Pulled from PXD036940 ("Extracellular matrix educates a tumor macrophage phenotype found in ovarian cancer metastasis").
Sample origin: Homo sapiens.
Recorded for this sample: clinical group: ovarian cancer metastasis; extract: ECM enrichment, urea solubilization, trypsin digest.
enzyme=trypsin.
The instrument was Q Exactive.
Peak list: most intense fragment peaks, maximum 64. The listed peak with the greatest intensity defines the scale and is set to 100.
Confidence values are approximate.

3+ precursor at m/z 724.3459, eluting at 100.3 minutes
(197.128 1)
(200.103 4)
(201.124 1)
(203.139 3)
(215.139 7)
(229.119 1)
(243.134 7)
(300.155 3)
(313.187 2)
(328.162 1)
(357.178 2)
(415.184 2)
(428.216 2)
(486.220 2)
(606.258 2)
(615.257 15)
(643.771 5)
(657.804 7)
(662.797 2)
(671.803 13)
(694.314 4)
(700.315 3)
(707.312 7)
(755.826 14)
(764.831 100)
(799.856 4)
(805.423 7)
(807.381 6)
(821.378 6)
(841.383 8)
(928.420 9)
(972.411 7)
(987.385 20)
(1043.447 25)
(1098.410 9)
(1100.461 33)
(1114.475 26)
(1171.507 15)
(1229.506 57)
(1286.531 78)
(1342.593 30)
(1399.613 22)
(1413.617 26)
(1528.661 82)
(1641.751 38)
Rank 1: LEGDASDFHEQIADLQAQIA
Assignment confidence: 99%
Formula: C93H143N25O35
Calculated monoisotopic mass: 2170.0178 Da
Precursor mass error: -0.9 ppm
Bond coverage: 11 of 19
Protein: Myosin-11 (MYH11, P35749)
Neutral mass: 2170.016 Da
Order taken from the database: L1-E2, S6-H9, E10-Q11, Q16-Q18, I19-A20
Labelled peaks:
- internal-QA, 200.103
- internal-DL-CO, 201.124
- y2, 203.139
- a2, 215.139
- internal-DL, 229.119
- b2, 243.134
- b3, 300.155
- y3-H2O, 313.187
- internal-QAQ, 328.162
- internal-DLQ, 357.178
- b4, 415.184
- internal-QIAD, 428.216
- b5, 486.220
- b11-H2O(2+), 606.258
- b11(2+), 615.257
- b12-H2O(2+), 662.797
- b12(2+), 671.803
- b13(2+), 707.312
- b14-H2O(2+), 755.826
- b14(2+), 764.831
- b15(2+), 821.378
- b9, 972.411
- b11, 1229.506
- b12, 1342.593
- b13, 1413.617
- b14, 1528.661
- b15, 1641.751